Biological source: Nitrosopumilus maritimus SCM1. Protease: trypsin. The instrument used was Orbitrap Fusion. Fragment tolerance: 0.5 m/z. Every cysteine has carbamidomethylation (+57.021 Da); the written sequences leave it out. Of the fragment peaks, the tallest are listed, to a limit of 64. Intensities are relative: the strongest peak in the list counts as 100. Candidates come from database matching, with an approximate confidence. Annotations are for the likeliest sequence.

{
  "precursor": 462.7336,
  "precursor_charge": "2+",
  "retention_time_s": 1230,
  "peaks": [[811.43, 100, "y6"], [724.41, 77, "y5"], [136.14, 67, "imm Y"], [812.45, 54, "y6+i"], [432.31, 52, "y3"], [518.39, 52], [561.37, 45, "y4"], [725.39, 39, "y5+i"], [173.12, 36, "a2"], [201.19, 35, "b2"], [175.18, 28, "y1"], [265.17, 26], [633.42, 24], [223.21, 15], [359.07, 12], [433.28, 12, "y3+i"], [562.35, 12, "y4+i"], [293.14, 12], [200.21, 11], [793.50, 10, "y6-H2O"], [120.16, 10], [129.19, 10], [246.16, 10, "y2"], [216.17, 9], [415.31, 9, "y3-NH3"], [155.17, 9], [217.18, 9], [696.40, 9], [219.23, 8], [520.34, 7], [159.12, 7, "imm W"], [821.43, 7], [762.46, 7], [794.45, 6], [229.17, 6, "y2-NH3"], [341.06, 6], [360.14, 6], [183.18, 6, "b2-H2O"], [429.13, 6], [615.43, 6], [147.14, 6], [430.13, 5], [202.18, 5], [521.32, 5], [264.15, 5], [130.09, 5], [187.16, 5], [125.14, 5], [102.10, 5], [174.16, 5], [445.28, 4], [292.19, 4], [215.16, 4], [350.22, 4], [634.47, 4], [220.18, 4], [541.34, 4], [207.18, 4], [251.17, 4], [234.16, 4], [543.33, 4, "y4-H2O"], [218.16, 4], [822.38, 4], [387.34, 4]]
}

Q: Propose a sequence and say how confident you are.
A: LSYEWAR 99%